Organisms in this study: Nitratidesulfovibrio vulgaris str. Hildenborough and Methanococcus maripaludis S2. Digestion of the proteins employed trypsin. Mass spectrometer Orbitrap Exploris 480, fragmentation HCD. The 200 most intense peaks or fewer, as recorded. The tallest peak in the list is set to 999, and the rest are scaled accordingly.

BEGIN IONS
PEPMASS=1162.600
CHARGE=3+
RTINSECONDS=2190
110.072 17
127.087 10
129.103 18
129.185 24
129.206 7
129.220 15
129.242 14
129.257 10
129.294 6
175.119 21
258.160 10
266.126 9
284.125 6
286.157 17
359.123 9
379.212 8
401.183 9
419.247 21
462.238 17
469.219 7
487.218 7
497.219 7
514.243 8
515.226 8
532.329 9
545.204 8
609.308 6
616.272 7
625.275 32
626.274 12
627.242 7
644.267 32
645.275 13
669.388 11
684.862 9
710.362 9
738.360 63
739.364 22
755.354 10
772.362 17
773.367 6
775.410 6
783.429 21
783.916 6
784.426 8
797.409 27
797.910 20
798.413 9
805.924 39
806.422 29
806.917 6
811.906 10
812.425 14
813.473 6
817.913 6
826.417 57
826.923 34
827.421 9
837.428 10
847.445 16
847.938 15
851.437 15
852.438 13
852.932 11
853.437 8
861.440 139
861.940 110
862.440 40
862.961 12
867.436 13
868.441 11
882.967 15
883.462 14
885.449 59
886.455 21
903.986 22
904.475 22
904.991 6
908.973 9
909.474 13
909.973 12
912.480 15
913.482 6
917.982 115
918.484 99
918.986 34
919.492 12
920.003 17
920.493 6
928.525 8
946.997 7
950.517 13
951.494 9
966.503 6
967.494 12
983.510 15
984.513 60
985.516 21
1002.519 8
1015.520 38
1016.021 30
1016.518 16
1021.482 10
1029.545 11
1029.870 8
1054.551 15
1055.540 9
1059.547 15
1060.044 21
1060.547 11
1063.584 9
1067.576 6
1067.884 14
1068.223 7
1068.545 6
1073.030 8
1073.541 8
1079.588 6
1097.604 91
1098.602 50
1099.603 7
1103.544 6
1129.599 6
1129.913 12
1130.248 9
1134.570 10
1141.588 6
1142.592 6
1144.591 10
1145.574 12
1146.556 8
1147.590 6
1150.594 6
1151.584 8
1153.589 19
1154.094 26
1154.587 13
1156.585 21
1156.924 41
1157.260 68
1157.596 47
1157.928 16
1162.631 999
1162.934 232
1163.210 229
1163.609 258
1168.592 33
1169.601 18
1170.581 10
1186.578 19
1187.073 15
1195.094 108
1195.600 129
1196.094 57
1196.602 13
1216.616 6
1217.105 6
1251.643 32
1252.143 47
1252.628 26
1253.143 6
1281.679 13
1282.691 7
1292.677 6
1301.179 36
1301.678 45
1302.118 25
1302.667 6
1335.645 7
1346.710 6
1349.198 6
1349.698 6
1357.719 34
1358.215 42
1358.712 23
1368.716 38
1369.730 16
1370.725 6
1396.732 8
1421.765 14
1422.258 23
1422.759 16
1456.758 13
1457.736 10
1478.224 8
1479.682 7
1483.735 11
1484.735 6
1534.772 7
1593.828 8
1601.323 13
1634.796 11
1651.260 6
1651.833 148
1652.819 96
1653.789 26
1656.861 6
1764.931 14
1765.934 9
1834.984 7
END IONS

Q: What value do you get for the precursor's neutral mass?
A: 3484.778 Da, found by subtracting 1.00728 from the m/z and multiplying the difference by 3.

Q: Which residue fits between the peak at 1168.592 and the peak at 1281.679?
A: The gap amounts to 113.087; the matching residue is leucine or isoleucine (L/I) at residue mass 113.084.

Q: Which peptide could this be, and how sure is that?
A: VWDNEKIVIPFDHQIPADSINAAENHILMR
Confidence: 99%
Lower-ranked matches: none in contention

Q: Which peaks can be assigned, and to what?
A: 110.072 -> immonium H | 175.119 -> y1 | 258.160 -> a2 | 266.126 -> internal HQ | 284.125 -> internal PAD | 286.157 -> b2 | 359.123 -> internal DNE | 379.212 -> internal HQI | 401.183 -> b3 | 419.247 -> y3 | 487.218 -> internal DNEK | 497.219 -> b4-H2O | 515.226 -> b4 | 532.329 -> y4 | 545.204 -> internal WDNE | 616.272 -> a5 | 625.275 -> internal PFDHQ | 626.274 -> internal PFDHQ iso1 | 627.242 -> b5-NH3 | 644.267 -> b5 | 645.275 -> b5 iso1 | 669.388 -> y5 | 684.862 -> y12²⁺ | 738.360 -> internal PFDHQI | 739.364 -> internal PFDHQI iso1 | 772.362 -> b6 | 773.367 -> b6 iso1 | 783.429 -> y6 | 784.426 -> y6 iso1 | 797.409 -> b13²⁺ | 797.910 -> b13²⁺ iso1 | 798.413 -> b13²⁺ iso2 | 817.913 -> y15-NH3²⁺ | 826.417 -> y15²⁺ | 826.923 -> y15²⁺ iso1 | 827.421 -> y15²⁺ iso2 | 861.440 -> b14²⁺ | 861.940 -> b14²⁺ iso1 | 862.440 -> b14²⁺ iso2 | 867.436 -> b7-H2O | 868.441 -> b7-H2O iso1 | 882.967 -> y16²⁺ | 883.462 -> y16²⁺ iso1 | 885.449 -> b7 | 886.455 -> b7 iso1 | 908.973 -> b15-H2O²⁺ | 909.474 -> b15-NH3²⁺ | 909.973 -> b15-NH3²⁺ iso1 | 912.480 -> y7 | 913.482 -> y7 iso1 | 917.982 -> b15²⁺ | 918.484 -> b15²⁺ iso1 | 918.986 -> b15²⁺ iso2 | 919.492 -> b15²⁺ iso3 | 946.997 -> y17²⁺ | 966.503 -> b16²⁺ | 967.494 -> b8-NH3 | 983.510 -> y8 | 984.513 -> b8 | 985.516 -> b8 iso1 | 1015.520 -> y18²⁺ | 1016.021 -> y18²⁺ iso1 | 1016.518 -> y18²⁺ iso2 | 1054.551 -> y9 | 1059.547 -> b18²⁺ | 1060.044 -> b18²⁺ iso1 | 1060.547 -> b18²⁺ iso2 | 1073.030 -> y19²⁺ | 1073.541 -> y19²⁺ iso1 | 1079.588 -> b9-H2O | 1097.604 -> b9 | 1098.602 -> b9 iso1 | 1099.603 -> b9 iso2 | 1146.556 -> y20²⁺ | 1150.594 -> y10-H2O | 1151.584 -> y10-NH3 | 1156.585 -> prec-H2O³⁺ | 1156.924 -> prec-H2O³⁺ iso1 | 1157.260 -> prec-H2O³⁺ iso2 | 1157.596 -> prec-H2O³⁺ iso3 | 1168.592 -> y10 | 1169.601 -> y10 iso1 | 1186.578 -> y21-NH3²⁺ | 1187.073 -> y21-NH3²⁺ iso1 | 1195.094 -> y21²⁺ | 1195.600 -> y21²⁺ iso1 | 1196.094 -> y21²⁺ iso2 | 1196.602 -> y21²⁺ iso3 | 1216.616 -> b21²⁺ | 1251.643 -> y22²⁺ | 1252.143 -> y22²⁺ iso1 | 1281.679 -> y11 | 1282.691 -> y11 iso1 | 1292.677 -> y23-NH3²⁺ | 1301.179 -> y23²⁺ | 1301.678 -> y23²⁺ iso1 | 1349.198 -> y24-NH3²⁺ | 1349.698 -> y24-NH3²⁺ iso1 | 1357.719 -> y24²⁺ | 1358.215 -> y24²⁺ iso1 | 1358.712 -> y24²⁺ iso2 | 1368.716 -> y12 | 1369.730 -> y12 iso1 | 1370.725 -> y12 iso2 | 1421.765 -> y25²⁺ | 1422.258 -> y25²⁺ iso1 | 1422.759 -> y25²⁺ iso2 | 1456.758 -> b12 | 1483.735 -> y13 | 1484.735 -> y13 iso1 | 1534.772 -> y27-NH3²⁺ | 1593.828 -> b13 | 1634.796 -> y15-NH3 | 1651.833 -> y15 | 1764.931 -> y16 | 1765.934 -> y16 iso1 | 1834.984 -> b15

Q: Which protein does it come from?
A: 3-isopropylmalate dehydratase large subunit (leuC, Q6LY44, Methanococcus maripaludis), residues 54 to 83.